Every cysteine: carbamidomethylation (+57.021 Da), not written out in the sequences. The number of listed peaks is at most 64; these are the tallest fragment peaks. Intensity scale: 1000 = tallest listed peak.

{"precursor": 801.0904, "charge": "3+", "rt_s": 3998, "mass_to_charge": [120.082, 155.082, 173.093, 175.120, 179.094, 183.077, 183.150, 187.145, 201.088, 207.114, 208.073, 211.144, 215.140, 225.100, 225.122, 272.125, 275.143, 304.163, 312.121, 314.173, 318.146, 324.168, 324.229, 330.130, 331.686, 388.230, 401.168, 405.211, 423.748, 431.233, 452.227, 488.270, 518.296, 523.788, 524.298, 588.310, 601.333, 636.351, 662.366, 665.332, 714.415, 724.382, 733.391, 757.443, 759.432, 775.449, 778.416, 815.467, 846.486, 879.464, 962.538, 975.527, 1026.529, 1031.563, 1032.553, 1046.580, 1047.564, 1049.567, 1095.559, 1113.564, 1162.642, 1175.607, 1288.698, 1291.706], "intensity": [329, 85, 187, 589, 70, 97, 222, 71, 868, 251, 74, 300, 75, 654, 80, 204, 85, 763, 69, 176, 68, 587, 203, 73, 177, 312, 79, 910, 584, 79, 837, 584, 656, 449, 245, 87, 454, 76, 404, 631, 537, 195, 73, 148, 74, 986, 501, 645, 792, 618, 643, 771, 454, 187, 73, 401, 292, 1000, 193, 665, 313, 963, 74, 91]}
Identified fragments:
- 175.12: y1 +R
- 304.16: y2 +E
- 405.21: y3 +T
- 518.30: y4 +L
- 665.33: y5 +M(+15.99)
- 778.42: y6 +L
- 879.46: y7 +T
- 1026.53: y8 +F
- 1113.56: y9 +S
- 225.10: b2 +SH
- 324.17: b3 +V
- 452.23: b4 +Q
- 275.14: b5++ +P
- 662.37: b6 +L
- 331.69: b6++
- 775.45: b7 +L
- 388.23: b7++
- 846.49: b8 +A
- 423.75: b8++
- 975.53: b9 +E
- 488.27: b9++
- 523.79: b10++ +A
- 1175.61: b11 +E
- 588.31: b11++
- 1288.70: b12 +I
- 601.33: y5-CH4SO
- 714.42: y6-CH4SO
- 815.47: y7-CH4SO
- 431.23: y7-H2O++
- 962.54: y8-CH4SO
- 1049.57: y9-CH4SO
- 1095.56: y9-H2O
- 757.44: b7-H2O
- 173.09: internal AE-CO
- 183.08: internal AE-H2O
- 183.15: internal PL-CO
- 187.15: internal TL-CO
- 201.09: internal AE
- 211.14: internal PL
- 215.14: internal TL
- 272.13: internal AEA
- 312.12: internal EAE-H2O
- 314.17: internal LAE
- 324.23: internal PLL
- 330.13: internal EAE
- 401.17: internal AEAE
- 120.08: imm F
Proposed sequence: SHVQPLLAEAEISFTLM(+15.99)LTER
Reliability: very strong, 99%
Molecular formula: C106H173N27O34S; Share of listed intensity explained: 89%; Bond coverage: 19 of 20; Order taken from the database: S1-H2

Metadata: The biological source of the sample is Homo sapiens. enzyme=trypsin. The peptide ions were fragmented by HCD.